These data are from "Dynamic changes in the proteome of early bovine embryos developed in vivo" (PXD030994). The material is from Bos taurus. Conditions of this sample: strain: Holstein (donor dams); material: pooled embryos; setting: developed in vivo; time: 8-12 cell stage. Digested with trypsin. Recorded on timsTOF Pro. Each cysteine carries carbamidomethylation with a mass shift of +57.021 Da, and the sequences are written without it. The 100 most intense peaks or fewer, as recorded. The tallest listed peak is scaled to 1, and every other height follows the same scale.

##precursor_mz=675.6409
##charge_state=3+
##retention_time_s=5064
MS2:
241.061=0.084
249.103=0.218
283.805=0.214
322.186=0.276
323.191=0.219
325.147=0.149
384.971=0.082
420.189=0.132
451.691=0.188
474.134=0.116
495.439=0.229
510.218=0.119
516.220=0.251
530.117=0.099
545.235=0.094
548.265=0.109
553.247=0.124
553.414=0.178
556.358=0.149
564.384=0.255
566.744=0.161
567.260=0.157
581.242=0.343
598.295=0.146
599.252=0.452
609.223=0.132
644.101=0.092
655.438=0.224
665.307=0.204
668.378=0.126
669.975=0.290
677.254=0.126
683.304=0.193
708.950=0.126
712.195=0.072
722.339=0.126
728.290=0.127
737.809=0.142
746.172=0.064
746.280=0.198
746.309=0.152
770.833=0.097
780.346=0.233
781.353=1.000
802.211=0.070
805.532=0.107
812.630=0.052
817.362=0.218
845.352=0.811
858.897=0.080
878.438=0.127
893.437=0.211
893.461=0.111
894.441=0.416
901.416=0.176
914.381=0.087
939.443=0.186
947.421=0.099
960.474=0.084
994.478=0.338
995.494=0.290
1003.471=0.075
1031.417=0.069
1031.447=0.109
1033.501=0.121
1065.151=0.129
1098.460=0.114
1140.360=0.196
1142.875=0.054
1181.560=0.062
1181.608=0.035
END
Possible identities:
* EHFGGAM[Oxidation]VWTLDLDDFR, strong
Modifications: oxidation on M7 | Elemental formula: C91H129N23O28S | Error: -4.4 ppm | Share of listed intensity explained: 43% | Bonds covered: 7 of 16 | Protein's organism: Bos taurus | Residues the ladder does not order: E1-A6, D12-D15, F16-R17
Interpreted peaks: 322.186 = y2 | 780.346 = y6 | 893.437 = y7 | 994.478 = y8 | 599.252 = b6 | 746.280 = b7 | 845.352 = b8 | 1031.447 = b9 | 516.220 = b9++ | 566.744 = b10++ | 420.189 = y3-NH3 | 939.443 = y16-H2O++ | 581.242 = b6-H2O | 728.290 = b7-H2O | 781.353 = b8-CH4SO | 1181.560 = b11-CH4SO | 817.362 = a8 | 669.975 = prec-NH3+++